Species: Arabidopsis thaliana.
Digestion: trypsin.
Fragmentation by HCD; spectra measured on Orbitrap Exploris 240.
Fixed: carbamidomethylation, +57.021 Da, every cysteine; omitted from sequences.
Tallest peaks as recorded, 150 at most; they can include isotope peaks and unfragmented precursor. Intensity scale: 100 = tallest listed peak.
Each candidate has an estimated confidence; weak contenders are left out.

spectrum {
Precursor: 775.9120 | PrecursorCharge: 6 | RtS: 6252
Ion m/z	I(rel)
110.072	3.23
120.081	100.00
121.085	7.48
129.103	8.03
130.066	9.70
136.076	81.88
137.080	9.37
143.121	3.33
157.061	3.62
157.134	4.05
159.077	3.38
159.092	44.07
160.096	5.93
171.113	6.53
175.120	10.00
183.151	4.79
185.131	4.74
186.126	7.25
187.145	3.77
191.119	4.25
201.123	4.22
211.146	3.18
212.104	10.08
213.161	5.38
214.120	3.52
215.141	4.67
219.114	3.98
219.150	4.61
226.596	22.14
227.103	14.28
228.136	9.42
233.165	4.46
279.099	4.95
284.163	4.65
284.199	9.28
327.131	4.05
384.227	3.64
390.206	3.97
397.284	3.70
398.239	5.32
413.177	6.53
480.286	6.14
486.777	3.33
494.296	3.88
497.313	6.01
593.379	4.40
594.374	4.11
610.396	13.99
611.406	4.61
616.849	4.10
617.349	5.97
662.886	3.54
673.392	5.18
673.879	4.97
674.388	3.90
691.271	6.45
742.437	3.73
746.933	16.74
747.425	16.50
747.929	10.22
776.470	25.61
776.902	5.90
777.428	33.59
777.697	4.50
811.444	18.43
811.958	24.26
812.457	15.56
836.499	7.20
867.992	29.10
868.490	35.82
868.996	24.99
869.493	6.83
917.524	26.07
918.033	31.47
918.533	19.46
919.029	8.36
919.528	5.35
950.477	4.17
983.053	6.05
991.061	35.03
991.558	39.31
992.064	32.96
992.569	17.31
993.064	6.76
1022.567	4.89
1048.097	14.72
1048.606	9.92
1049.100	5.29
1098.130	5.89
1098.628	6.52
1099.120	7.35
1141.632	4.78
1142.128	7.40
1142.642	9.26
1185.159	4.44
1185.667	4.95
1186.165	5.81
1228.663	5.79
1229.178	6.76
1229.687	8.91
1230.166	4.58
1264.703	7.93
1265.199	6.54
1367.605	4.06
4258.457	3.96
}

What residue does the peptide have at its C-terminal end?
R, arginine.

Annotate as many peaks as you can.
y1 175.120, y7²⁺ 486.777, y9²⁺ 616.849, y10²⁺ 673.392, y11²⁺ 746.933, y12²⁺ 811.444, y13²⁺ 867.992, y14²⁺ 917.524, y15²⁺ 991.061, y17²⁺ 1098.130, y18²⁺ 1141.632, y19²⁺ 1185.159, y20²⁺ 1228.663, b2 171.113, b3 284.199, b4 397.284, b6 610.396, b8 836.499, b9 1022.567, b5-NH3 494.296, b6-NH3 593.379, a2 143.121, internal-AS 159.077, internal-GK 186.126, internal-TL-CO 187.145, internal-FA-CO 191.119, internal-VI 213.161, internal-NV 214.120, internal-TL 215.141, internal-FA 219.114, internal-PE 227.103, internal-IN 228.136, internal-YD 279.099, internal-IEF 390.206, internal-GIIN 398.239, internal-PEWYD 691.271, imm(H) 110.072, imm(F) 120.081, imm(Y) 136.076, imm(W) 159.092, imm(F)+i 121.085, imm(Y)+i 137.080, imm(W)+i 160.096, y9²⁺+i 617.349, y13²⁺+i 868.490, y13²⁺+2i 868.996, y13²⁺+3i 869.493, y14²⁺+i 918.033, y14²⁺+2i 918.533, y14²⁺+3i 919.029, y15²⁺+i 991.558, y15²⁺+2i 992.064, y15²⁺+3i 992.569, y17²⁺+i 1098.628, y17²⁺+2i 1099.120, y18²⁺+i 1142.128, y19²⁺+i 1185.667, y19²⁺+2i 1186.165

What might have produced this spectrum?
IGIINVPEWYDAGKEQYFASSSTLFVIEFILFHYVEIRR
Match confidence: high